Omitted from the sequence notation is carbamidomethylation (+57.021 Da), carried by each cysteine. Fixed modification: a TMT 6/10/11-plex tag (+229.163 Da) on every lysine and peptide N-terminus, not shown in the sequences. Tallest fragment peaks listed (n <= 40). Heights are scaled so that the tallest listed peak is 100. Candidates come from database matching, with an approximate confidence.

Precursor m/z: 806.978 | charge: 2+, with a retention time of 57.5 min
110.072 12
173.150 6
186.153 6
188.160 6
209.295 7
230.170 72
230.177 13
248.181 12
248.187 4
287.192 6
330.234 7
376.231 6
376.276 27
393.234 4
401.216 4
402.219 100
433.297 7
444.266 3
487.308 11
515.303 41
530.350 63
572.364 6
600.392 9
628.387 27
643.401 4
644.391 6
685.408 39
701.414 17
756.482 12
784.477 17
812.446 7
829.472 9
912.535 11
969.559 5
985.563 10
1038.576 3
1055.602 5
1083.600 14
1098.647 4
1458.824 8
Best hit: GDIIGVQGNPGK (0.99)
Chemical formula: C65[13C]8H123N17[15N]2O21 | Calculated mass: 1611.9350 Da | Matched intensity: 82% | Cleavages seen: 11 of 11 | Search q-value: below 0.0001 | Source protein: Lysine--tRNA ligase (KARS1, Q15046) | Residues: 179-190 | Taxon: Homo sapiens
Peak annotations:
376.28  y1
433.30  y2
530.35  y3
644.39  y4
701.41  y5
829.47  y6
985.56  y8
1098.65  y9
287.19  b1
402.22  b2
515.30  b3
628.39  b4
685.41  b5
784.48  b6
912.54  b7
969.56  b8
1083.60  b9
812.45  y6-NH3
487.31  a3
600.39  a4
756.48  a6
1055.60  a9
230.17  intact tag

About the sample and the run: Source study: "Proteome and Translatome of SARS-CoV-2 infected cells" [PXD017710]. Sample species: Homo sapiens. Sample conditions: run type: fraction series; material: cells; fraction: 4. Protease used: trypsin. Setup: Q Exactive HF, HCD.